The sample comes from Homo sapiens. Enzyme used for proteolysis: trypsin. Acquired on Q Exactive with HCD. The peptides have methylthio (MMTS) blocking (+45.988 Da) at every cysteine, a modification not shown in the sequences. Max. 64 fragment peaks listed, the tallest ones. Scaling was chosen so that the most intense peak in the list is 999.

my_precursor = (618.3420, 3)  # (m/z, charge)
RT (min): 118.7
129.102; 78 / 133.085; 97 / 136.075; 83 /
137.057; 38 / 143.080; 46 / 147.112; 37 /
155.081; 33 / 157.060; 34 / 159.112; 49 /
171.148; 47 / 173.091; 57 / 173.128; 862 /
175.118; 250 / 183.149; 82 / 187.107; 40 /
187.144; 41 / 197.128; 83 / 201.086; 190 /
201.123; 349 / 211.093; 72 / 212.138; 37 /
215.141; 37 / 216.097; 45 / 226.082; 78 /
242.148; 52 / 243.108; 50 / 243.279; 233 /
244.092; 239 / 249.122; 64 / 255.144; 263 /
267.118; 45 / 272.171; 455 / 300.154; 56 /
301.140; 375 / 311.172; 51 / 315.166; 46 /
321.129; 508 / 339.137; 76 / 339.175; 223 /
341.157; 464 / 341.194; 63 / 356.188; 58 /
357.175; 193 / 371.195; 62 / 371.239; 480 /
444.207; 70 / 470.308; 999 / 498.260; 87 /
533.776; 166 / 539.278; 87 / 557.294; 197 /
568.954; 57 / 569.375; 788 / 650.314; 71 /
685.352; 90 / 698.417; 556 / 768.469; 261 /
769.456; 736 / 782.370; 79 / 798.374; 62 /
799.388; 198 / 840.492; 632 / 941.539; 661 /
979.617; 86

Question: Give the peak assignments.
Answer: y1 +R at 175.12, y2 +P at 272.17, y3 +V at 371.24, y4 +V at 470.31, y5 +V at 569.38, y6 +E at 698.42, y7 +A at 769.46, y8 +A at 840.49, y9 +T at 941.54, b2 +TV at 201.12, b3 +N at 315.17, b4 +E at 444.21, b5 +L at 557.29, b6 +Q at 685.35, b7 +N at 799.39, y2-NH3 at 255.14, b5-H2O at 539.28, b7-NH3 at 782.37, a2 at 173.13, AA internal at 143.08, TA-H2O internal at 155.08, TA internal at 173.09, LT-CO internal at 187.14, VP internal at 197.13, AE internal at 201.09, LT internal at 215.14, NE-CO internal at 216.10, NE-H2O internal at 226.08, LQ internal at 242.15, QN internal at 243.11, NE internal at 244.09, AEV internal at 300.15, NEL internal at 357.18

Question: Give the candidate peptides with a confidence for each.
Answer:
  TVNELQNLTAAEVVVPR (prob. 99%)

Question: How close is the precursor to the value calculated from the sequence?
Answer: That is an error of -0.7 ppm, since the calculated m/z is 618.3424.